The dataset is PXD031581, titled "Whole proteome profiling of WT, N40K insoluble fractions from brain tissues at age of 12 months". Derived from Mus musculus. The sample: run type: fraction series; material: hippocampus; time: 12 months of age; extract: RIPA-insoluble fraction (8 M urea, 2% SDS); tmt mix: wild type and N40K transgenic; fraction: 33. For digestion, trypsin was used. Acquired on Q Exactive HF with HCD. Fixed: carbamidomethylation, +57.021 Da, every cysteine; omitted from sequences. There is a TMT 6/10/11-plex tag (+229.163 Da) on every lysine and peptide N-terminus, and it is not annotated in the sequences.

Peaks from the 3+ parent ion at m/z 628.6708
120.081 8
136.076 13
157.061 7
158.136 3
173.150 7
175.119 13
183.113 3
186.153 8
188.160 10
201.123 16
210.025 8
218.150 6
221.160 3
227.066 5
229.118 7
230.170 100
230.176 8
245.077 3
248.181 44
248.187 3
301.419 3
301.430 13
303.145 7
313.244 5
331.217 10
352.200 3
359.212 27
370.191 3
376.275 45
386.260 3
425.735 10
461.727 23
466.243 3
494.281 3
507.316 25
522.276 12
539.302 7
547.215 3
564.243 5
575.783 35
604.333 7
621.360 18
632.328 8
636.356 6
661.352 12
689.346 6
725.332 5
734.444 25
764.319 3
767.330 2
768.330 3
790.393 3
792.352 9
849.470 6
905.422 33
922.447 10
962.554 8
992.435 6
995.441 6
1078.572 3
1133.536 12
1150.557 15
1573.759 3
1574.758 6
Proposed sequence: EYREDLDLNMK (99%)
Backbone bonds with an ion: 8 of 10
Source protein: Cilia- and flagella-associated protein 53 (Cfap53, Q9D439)
Position in protein: 302-312
Protein's organism: Mus musculus
Observed mass: 1882.991 Da
Order taken from the database: R3-D5
Peaks accounted for: Imm-Y 136.076, int(DL-CO) 201.123, int(ED-H2O) 227.066, int(DL) 229.118, whole tag 230.170, int(ED) 245.077, a1 331.217, b1 359.212, y1 376.275, b5++ 461.727, a2 494.281, y2 507.316, b2 522.276, int(YRED) 564.243, b7++ 575.783, y3-NH3 604.333, y3 621.360, b8++ 632.328, b3-NH3 661.352, b9++ 689.346, y4 734.444, b4-NH3 790.393, y5 849.470, b5-NH3 905.422, b5 922.447, y6 962.554, b7-NH3 1133.536, b7 1150.557